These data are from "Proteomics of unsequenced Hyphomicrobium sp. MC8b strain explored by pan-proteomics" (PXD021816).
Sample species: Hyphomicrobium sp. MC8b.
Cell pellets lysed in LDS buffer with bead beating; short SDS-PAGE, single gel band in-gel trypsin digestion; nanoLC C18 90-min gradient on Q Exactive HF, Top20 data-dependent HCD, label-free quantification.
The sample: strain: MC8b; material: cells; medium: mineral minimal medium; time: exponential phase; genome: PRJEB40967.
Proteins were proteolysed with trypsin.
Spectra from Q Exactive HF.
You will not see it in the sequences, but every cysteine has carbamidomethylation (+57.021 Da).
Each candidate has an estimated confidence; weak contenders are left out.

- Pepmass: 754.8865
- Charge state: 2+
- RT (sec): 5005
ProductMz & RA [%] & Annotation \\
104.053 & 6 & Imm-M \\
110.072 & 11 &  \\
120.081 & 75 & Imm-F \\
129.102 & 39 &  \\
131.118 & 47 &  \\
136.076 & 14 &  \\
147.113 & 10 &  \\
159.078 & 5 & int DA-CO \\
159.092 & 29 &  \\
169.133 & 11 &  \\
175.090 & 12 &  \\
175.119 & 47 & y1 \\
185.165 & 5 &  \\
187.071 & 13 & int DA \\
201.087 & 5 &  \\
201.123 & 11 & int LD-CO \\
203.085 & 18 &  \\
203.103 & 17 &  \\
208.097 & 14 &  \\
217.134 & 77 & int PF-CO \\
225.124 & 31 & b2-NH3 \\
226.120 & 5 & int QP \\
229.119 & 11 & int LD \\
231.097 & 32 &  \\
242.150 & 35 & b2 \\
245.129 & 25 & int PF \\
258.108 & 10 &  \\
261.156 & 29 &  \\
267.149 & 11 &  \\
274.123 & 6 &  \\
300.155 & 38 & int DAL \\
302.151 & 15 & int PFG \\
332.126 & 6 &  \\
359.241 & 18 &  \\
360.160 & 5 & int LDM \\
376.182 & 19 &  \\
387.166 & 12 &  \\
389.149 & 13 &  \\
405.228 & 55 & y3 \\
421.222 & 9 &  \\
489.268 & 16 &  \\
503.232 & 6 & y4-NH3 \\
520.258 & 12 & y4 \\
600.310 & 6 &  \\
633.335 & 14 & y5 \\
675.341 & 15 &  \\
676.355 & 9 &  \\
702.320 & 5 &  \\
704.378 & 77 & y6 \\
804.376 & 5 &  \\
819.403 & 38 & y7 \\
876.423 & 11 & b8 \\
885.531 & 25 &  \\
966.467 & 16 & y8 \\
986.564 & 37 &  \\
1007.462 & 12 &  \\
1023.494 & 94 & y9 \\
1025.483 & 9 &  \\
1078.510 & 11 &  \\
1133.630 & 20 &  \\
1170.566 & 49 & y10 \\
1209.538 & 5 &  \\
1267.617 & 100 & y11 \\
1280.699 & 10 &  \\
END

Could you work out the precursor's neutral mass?
The neutral mass is 1507.758 Da, from (m/z − 1.00728) × 2.

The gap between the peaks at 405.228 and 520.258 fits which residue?
The distance between the peaks is 115.030, which fits the residue mass of aspartate (D), 115.027.

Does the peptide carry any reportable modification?
Modifications to report: none.

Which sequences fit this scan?
IQPFGFDALDMVR (0.99)

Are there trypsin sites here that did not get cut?
The peptide contains none.